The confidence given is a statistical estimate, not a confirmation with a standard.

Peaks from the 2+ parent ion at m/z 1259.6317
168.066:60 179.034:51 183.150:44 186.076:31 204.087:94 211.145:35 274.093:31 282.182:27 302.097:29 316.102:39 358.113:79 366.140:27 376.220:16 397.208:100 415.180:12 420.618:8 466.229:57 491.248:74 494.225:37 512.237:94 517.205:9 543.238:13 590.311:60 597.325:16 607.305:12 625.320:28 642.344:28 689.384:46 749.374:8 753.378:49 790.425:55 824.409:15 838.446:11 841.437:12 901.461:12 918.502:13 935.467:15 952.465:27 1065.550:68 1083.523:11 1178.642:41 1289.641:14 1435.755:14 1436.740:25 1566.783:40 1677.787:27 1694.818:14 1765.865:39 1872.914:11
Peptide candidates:
- PLADDLQAQMEQLFQTVVDQTK	99%
Mods: none
Chemical formula: C109H176N28O38S
Calculated monoisotopic mass: 2517.2421 Da
Share of listed intensity explained: 63%
Cleavages seen: 17 of 21
Protein's organism: Salmo salar
Measured neutral mass: 2517.249 Da
Fragment annotation:
  183.150 a2
  211.145 b2
  282.182 b3
  302.097 internal-ADD
  376.220 y3
  397.208 b4
  415.180 internal-LADD
  491.248 y4
  494.225 b5-18
  512.237 b5
  517.205 internal-QMEQ
  590.311 y5
  597.325 a6
  607.305 b6-18
  625.320 b6
  689.384 y6
  753.378 b7
  790.425 y7
  824.409 b8
  901.461 y8-17
  918.502 y8
  952.465 b9
  1065.550 y9
  1083.523 b10
  1178.642 y10
  1435.755 y12
  1566.783 y13
  1677.787 y14-17
  1694.818 y14
  1765.865 y15

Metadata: Biological source: Salmo salar. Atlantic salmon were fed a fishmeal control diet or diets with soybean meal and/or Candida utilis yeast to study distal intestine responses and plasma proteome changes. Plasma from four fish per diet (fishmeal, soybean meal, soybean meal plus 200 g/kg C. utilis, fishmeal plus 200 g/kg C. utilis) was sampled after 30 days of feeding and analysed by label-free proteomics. Conditions of this sample: material: blood plasma. The peptides result from digestion with trypsin. The instrument in this experiment was Q Exactive.